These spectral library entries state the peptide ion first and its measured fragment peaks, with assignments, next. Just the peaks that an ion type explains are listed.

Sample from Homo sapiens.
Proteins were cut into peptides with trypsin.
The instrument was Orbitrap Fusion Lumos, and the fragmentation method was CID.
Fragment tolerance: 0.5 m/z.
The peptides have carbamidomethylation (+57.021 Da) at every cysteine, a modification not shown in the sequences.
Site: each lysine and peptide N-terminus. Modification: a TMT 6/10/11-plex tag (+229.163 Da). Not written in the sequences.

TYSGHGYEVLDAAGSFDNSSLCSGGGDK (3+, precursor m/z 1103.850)
[376.34,197] = y1
[562.98,482] = b8++
[612.59,523] = b9++
[662.47,270] = y5
[669.14,243] = b10++
[726.66,999] = b11++
[749.45,391] = y6
[762.23,692] = b12++
[775.49,257] = b5
[797.71,470] = b13++
[826.19,267] = b14++
[860.77,350] = b15-H2O++
[869.80,179] = b15++
[909.52,622] = y7
[910.55,283] = y7 iso1
[930.28,189] = y17++
[1000.84,632] = b17++
[1022.63,305] = y8
[1057.87,368] = b18++
[1135.89,214] = b20-H2O++
[1196.67,241] = y10
[1223.68,245] = b9
[1281.56,353] = b22++
[1310.74,388] = y11
[1311.69,260] = y11 iso1
[1336.75,223] = b10 or y24++
[1425.78,318] = y12
[1426.74,256] = y12 iso1
[1451.78,382] = b11
[1452.75,266] = b11 iso1
[1572.79,213] = y13
[1593.83,217] = b13
[1594.84,212] = b13 iso1
[1716.82,354] = y15
[1717.84,332] = y15 iso1
Est. probability: 0.99

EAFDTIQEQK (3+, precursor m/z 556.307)
[317.40,162] = y3++
[376.30,999] = y1
[381.53,785] = y4++
[397.47,118] = b5++
[454.02,973] = b6++
[504.39,682] = y2
[505.37,284] = y2 iso1
[509.06,136] = b7-H2O++
[550.47,255] = prec-H2O+++
[582.73,904] = b8++
[633.45,519] = y3
[761.53,250] = y4
[793.45,326] = b5
[906.58,558] = b6
[1034.61,121] = b7
Est. probability: 0.99